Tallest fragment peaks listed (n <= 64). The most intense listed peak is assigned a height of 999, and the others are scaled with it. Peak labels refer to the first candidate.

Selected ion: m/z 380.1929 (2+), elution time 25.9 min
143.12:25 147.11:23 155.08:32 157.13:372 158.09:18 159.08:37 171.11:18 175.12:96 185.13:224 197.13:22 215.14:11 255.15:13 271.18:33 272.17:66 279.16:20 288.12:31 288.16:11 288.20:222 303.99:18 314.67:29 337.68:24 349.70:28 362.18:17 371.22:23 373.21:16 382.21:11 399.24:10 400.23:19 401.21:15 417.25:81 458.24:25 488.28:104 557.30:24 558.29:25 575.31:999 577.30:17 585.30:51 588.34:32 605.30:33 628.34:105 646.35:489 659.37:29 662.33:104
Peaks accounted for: 662.33 y6, 175.12 y1, 272.17 y2, 605.30 y5, 155.08 b2, 458.24 y4, 158.09 y1-NH3, 255.15 y2-NH3
Sequences that fit:
- PGFGEPR (confidence 0.90)
Error: +0.1 ppm

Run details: Sample organism: Bos taurus. Recorded for this sample: material: testes parenchyma. Enzyme used for proteolysis: trypsin. Setup: Q Exactive, HCD.